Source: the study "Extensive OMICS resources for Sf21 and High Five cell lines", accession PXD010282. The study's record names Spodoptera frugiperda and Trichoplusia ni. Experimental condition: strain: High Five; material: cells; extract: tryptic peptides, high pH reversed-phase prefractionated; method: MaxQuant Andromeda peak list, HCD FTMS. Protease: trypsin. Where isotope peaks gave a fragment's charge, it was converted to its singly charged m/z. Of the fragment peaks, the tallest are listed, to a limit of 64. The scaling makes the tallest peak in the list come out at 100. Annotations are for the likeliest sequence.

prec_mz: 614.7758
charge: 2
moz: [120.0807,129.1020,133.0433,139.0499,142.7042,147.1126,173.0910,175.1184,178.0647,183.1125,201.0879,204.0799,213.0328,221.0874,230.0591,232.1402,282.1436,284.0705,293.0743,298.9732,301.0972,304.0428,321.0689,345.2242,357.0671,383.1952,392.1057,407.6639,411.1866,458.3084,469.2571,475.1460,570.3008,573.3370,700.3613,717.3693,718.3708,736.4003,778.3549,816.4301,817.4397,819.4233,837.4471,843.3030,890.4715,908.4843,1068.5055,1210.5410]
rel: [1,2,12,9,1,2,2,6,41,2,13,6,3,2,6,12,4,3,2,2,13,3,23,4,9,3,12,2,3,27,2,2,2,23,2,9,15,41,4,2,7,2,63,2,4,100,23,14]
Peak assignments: a1 at 133.0433, internal-AT at 173.0910, y1 at 175.1184, y2 at 232.1402, a2 at 293.0743, b2 at 321.0689, y3 at 345.2242, b3 at 392.1057, y4 at 458.3084, b4-H2O at 475.1460, y5 at 573.3370, y6 at 736.4003, y7 at 837.4471, y8-H2O at 890.4715, y8 at 908.4843, y9 at 1068.5055
Top hit: C(cam)C(cam)ATYDLLGR 0.99
PTMs: carbamidomethylation on C1 and carbamidomethylation on C2; Chemical formula: C50H81N15O17S2; Protein match: PSME3-interacting protein (LOC113494095, A0A7E5VI87); Protein positions: 221-230; Measured neutral mass: 1227.537 Da; Residues the ladder does not order: none